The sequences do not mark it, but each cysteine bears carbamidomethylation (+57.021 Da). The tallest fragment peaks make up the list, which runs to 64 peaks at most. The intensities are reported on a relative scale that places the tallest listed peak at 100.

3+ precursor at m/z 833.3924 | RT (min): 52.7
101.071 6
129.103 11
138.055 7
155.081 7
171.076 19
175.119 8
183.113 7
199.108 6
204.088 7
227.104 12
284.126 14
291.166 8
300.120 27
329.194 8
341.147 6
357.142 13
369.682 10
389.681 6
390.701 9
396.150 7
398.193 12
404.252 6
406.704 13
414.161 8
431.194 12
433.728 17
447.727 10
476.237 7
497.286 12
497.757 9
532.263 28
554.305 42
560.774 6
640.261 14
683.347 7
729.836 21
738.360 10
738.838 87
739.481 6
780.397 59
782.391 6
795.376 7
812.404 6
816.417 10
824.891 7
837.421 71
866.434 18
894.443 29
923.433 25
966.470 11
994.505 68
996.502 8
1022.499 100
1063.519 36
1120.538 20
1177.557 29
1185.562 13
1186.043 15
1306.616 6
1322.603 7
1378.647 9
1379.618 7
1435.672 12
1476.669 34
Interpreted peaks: y1 +R (175.12), y3 +GP (329.19), y5 +PA (497.29), y6 +G (554.31), y14 (1322.60), y15 +G (1379.62), y16 +P (1476.67), y16²⁺ (738.84), y25²⁺ (1185.56), b8 (738.36), b8²⁺ (369.68), b10 +QG (923.43), b11 +V (1022.50), y16-H2O²⁺ (729.84), y24-NH3²⁺ (1120.54), b6-NH3²⁺ (284.13), a2 (101.07), a11 (994.51), internal-P[+15.9949]GE (300.12), internal-GPEG (341.15)
Likeliest peptide: GAP[+15.9949]GERGPQGVPGESGPEGPDGPAGPR
Certainty: outside chance, 35%
Runners-up: something unlisted, favoured, 65%

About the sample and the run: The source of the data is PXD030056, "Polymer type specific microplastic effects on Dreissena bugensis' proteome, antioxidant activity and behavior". Derived from Dreissena rostriformis bugensis. Conditions of this sample: material: digestive gland. Digestion enzyme: trypsin. Source instrument: Q Exactive HF-X.